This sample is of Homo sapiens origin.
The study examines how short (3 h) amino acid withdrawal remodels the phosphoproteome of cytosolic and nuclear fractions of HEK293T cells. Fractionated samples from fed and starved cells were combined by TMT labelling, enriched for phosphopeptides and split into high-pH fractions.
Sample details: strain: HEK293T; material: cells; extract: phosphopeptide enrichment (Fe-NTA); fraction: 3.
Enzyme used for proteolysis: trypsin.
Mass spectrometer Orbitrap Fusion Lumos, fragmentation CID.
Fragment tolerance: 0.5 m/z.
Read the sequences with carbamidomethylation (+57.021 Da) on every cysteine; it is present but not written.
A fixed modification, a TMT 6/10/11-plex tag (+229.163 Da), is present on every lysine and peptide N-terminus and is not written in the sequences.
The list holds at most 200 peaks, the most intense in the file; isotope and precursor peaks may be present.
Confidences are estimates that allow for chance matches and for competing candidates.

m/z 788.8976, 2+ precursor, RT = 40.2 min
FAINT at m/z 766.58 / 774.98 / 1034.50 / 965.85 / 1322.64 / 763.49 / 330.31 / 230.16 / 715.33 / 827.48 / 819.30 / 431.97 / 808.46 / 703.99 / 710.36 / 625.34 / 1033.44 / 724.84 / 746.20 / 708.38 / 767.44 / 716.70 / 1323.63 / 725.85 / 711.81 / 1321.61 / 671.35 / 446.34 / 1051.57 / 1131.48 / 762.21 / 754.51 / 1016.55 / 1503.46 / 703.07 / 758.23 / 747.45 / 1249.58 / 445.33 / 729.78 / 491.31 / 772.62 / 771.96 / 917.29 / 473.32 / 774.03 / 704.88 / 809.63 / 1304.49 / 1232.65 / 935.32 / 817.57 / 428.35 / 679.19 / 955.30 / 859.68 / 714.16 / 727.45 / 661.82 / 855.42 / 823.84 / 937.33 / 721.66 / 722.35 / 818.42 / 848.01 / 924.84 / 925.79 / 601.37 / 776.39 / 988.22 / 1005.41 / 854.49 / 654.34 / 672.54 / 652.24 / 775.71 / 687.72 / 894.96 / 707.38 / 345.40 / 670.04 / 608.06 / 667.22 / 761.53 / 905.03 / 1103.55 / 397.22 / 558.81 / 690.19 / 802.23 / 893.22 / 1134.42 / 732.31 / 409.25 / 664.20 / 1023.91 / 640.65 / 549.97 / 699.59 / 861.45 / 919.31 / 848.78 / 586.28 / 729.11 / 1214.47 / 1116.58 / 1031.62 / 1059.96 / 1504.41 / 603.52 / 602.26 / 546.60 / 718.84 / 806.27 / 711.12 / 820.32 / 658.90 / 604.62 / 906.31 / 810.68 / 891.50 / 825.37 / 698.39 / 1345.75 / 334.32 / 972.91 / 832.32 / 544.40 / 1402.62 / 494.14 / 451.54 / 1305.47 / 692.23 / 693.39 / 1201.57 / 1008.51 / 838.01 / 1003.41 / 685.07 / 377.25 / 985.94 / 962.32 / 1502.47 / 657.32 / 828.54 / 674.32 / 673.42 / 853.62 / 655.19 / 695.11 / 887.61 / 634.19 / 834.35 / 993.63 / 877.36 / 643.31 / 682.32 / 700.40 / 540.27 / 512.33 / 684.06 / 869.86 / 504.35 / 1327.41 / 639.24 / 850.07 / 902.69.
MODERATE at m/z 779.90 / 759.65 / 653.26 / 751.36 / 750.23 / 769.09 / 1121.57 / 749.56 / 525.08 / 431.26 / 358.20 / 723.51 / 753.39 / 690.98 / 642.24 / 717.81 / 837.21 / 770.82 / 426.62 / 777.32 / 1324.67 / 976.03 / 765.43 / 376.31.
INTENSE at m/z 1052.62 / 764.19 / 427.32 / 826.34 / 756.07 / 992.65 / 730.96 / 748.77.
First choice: QS(ph)PEPSPVTLGR
Assignment confidence: almost certain, 99%
Bond coverage: 6 of 11 | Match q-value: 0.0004 | Protein: Bromodomain adjacent to zinc finger domain protein 1A (BAZ1A, Q9NRL2) | Protein positions: 1412-1423 | Protein's organism: Homo sapiens | Observed mass: 1575.781 Da | Order not fixed by the main ion series: P3-E4, P5-S6, P7-V8, L10-R12
Marked peaks:
m/z 358.20: b1
m/z 427.32: b2-98
m/z 428.35: b2-98 isotope
m/z 446.34: y4
m/z 525.08: b2
m/z 625.34: y6-17
m/z 642.24: y6
m/z 643.31: y6 isotope
m/z 653.26: b4-98
m/z 654.34: b4-98 isotope
m/z 750.23: b5-98
m/z 751.36: b4
m/z 779.90: parent-18^2
m/z 808.46: y8-18
m/z 809.63: y8-18 isotope
m/z 826.34: y8
m/z 827.48: y8 isotope
m/z 837.21: b6-98
m/z 917.29: b6-18
m/z 935.32: b6
m/z 1033.44: b8-98
m/z 1034.50: y10-18
m/z 1052.62: y10
m/z 1121.57: y11-98
m/z 1131.48: b8
m/z 1232.65: b9
m/z 1304.49: b11-98
m/z 1305.47: b11-98 isotope